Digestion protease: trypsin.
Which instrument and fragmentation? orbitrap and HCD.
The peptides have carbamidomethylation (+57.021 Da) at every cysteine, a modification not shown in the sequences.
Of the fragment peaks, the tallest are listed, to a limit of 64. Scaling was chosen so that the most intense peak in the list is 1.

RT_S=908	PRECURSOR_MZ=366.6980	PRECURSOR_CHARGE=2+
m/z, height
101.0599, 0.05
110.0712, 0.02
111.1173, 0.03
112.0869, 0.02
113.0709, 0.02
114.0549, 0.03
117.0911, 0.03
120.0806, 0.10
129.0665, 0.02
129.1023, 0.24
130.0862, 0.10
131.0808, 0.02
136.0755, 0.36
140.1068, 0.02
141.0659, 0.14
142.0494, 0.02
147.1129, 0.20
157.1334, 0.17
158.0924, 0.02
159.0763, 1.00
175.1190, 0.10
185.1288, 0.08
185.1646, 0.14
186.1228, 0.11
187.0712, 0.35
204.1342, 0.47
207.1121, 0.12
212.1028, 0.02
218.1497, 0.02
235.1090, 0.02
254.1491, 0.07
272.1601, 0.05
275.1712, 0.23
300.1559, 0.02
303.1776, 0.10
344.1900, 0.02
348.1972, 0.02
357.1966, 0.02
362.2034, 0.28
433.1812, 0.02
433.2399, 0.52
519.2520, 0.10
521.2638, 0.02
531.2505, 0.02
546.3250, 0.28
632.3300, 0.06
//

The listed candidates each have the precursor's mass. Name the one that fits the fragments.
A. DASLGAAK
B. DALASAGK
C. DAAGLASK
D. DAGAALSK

Answer: B
How many b and y ions match? 4 for A, 8 for B, 3 for C and 3 for D.

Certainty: firm
What each peak is:
internal-AG 129.0665
y1-H2O 129.1023
y1-NH3 130.0862
y1 147.1129
internal-AL-CO 157.1334
a2 159.0763
internal-AL 185.1288
y2-H2O 186.1228
b2 187.0712
y2 204.1342
a3 272.1601
y3 275.1712
b3 300.1559
y4-H2O 344.1900
y4 362.2034
y5 433.2399
y6 546.3250